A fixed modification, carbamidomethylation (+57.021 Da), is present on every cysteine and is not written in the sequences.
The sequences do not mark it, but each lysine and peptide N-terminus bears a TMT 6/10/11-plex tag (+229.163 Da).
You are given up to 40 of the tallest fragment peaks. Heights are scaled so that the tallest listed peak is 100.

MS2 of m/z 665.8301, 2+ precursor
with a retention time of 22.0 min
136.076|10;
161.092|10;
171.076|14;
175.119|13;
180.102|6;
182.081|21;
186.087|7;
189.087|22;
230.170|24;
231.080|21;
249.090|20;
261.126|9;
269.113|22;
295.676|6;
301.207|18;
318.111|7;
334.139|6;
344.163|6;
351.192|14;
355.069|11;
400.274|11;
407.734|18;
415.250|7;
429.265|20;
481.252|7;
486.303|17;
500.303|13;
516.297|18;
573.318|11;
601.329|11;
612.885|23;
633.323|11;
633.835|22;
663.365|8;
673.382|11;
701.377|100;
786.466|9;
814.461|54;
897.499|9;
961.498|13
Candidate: NATGQIM[+15.9949]TSY (98%)
Chemical formula: C53[13C]4H92N13[15N]O20S
Theoretical neutral mass: 1329.6438 Da
Error: +1.4 ppm
Matched intensity: 47%
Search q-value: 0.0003
Termini: one end was not made by the enzyme
Order not shown by the fragments: N1-A2
Assigned peaks:
- Y immonium, 136.076
- y1, 182.081
- whole tag, 230.170
- y2, 269.113
- b2, 415.250
- b3, 516.297
- b4, 573.318
- a5, 673.382
- b5, 701.377
- a6, 786.466
- b6, 814.461
- b7-CH4SO, 897.499
- b7, 961.498

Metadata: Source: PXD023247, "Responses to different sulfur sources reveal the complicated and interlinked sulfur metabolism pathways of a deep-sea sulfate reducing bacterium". Derived from Oceanidesulfovibrio marinus. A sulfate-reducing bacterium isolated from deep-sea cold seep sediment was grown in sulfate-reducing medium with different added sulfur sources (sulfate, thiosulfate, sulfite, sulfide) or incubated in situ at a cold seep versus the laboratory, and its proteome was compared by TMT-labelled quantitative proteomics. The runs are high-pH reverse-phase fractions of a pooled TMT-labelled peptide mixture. Experimental condition: run type: fraction series; strain: CS1; material: cells. Protease for the digest: trypsin. Spectra were acquired by HCD fragmentation; the instrument was Q Exactive Plus.